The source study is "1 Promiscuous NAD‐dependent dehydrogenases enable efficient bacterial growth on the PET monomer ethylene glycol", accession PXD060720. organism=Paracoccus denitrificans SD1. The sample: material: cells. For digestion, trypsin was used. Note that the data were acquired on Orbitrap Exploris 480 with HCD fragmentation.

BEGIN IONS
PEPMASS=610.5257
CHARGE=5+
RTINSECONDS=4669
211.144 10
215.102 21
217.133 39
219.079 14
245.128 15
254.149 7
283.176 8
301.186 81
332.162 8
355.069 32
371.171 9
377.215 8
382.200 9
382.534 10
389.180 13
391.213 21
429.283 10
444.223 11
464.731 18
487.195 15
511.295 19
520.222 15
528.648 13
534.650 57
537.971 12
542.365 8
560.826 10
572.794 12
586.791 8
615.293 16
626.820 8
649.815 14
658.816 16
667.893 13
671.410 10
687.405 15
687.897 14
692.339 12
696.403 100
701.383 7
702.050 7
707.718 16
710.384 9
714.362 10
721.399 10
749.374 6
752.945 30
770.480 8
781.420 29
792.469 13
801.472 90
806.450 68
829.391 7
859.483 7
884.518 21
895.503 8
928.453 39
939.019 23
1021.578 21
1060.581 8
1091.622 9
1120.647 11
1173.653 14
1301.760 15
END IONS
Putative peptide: VDVKPGNAM[+15.9949]PFSGMPIGTIVHNVELKPGK (confidence 99%)
Formula: C136H222N36O39S2 | Monoisotopic mass: 3047.5936 Da | Precursor error: -0.5 ppm | Bonds covered: 19 of 28 | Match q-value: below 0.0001 | From protein: Large ribosomal subunit protein uL2 (rplB, A1B030) | Location: 122-150 | Order taken from the database: V1-D2, V3-N7, P10-F11, T18-I19, P27-K29
What each peak is: PI internal (211.14), b2 (215.10), PF-CO internal (217.13), AM[+15.9949] internal (219.08), PF internal (245.13), y3-H2O (283.18), y3 (301.19), PFS internal (332.16), PFSG internal (389.18), b8^2 (391.21), y4 (429.28), b9^2 (464.73), PGNAM[+15.9949] internal (487.20), y9^2 (511.30), PFSGM internal (520.22), y15^3 (534.65), y5 (542.37), y10^2 (560.83), b11^2 (586.79), b13-H2O^2 (649.82), b13^2 (658.82), y12^2 (667.89), y6 (671.41), y13-NH3^2 (687.90), y13^2 (696.40), y20^3 (707.72), b7 (710.38), y14^2 (752.95), y7 (770.48), b8 (781.42), y15-H2O^2 (792.47), y15^2 (801.47), y8 (884.52), y17^2 (895.50), b9 (928.45), y18^2 (939.02), y9 (1021.58), y10 (1120.65)